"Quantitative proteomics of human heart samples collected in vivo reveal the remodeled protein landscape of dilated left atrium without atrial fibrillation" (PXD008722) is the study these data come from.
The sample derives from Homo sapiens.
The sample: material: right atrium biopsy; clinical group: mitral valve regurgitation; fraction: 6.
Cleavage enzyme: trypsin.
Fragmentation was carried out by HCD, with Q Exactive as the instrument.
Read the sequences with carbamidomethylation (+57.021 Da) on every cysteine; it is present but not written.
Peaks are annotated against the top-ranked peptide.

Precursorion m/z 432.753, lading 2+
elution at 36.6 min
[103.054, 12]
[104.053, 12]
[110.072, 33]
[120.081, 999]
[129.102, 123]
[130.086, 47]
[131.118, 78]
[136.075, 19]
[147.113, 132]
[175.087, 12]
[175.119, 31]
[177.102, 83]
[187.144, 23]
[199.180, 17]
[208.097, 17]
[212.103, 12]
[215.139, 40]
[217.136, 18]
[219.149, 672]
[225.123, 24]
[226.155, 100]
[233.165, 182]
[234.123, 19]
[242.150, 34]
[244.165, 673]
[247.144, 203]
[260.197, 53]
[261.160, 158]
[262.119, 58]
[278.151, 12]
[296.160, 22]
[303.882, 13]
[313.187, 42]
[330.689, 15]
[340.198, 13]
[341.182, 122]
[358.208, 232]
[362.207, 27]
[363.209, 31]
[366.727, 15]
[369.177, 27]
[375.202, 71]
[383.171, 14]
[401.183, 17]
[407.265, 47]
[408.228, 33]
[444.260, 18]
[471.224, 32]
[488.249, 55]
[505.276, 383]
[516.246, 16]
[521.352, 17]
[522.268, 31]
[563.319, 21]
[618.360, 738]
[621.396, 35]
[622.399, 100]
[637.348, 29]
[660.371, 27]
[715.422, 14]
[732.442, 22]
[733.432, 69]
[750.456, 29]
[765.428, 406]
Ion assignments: y1 +K 147.113 | y2 +P 244.165 | y3 +N 358.208 | y4 +F 505.276 | y5 +I 618.360 | y6 +F 765.428 | b2 +VF 247.144 | y1-18 129.102 | y1-17 130.086 | y2-18 226.155 | y3-18 340.198 | y3-17 341.182 | y4-17 488.249 | a2 219.149 | int. NP 212.103 | int. FI-28 233.165 | int. FN-28 234.123 | int. FI 261.160 | int. FN 262.119 | int. IFN 375.202 | int. FIF 408.228 | int. FIFN 522.268 | imm. F 120.081
First choice: VFIFNPK (prob. 99%)
Mods: none; Theoretical neutral mass: 863.4905 Da; Bond coverage: 6 of 6; Taxon: Homo sapiens